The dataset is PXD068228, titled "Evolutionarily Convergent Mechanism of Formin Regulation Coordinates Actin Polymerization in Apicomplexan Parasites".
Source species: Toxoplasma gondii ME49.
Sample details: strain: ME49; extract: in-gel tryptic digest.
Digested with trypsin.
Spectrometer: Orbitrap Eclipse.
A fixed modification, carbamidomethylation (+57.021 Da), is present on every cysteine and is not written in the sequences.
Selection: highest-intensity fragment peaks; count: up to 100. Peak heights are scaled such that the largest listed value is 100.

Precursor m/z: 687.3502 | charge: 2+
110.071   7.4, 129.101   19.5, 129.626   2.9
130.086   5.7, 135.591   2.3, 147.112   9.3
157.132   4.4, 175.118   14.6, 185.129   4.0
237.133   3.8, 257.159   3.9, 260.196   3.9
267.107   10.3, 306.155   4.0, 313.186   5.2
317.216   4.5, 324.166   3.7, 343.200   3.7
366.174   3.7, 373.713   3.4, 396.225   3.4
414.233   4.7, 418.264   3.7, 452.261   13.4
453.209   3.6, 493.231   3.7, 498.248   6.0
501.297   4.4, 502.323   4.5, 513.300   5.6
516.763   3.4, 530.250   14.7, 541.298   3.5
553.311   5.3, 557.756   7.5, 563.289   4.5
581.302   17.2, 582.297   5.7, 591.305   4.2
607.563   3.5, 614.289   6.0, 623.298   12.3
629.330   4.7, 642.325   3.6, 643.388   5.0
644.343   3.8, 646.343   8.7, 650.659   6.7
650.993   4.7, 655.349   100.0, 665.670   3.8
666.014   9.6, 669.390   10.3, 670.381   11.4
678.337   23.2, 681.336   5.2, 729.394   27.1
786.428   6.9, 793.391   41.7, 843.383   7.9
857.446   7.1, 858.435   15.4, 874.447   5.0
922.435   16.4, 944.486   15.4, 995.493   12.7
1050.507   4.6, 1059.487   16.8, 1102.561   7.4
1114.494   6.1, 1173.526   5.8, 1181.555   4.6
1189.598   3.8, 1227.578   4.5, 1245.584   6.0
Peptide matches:
* KSVHEPMM(ox)TGLK | weak
* KSVHEPM(ox)MTGLK | weak
Organism: Toxoplasma gondii
What each peak is (first sequence): 147.112 is y1 | 260.196 is y2 | 317.216 is y3 | 418.264 is y4 | 793.391 is y7 | 922.435 is y8 | 1059.487 is y9 | 530.250 is y9^2 | 1245.584 is y11 | 623.298 is y11^2 | 452.261 is b4 | 581.302 is b5 | 1114.494 is b10 | 557.756 is b10^2 | 1227.578 is b11 | 614.289 is b11^2 | 129.101 is y1-18 | 130.086 is y1-17 | 501.297 is y5-64 | 729.394 is y7-64 | 858.435 is y8-64 | 453.209 is y8-17^2 | 995.493 is y9-64 | 498.248 is y9-64^2 | 563.289 is b5-18 | 655.349 is precursor-64^2 | 678.337 is precursor-18^2 | 306.155 is internal SVH-18 | 324.166 is internal SVH | 366.174 is internal VHE | 110.071 is Imm-H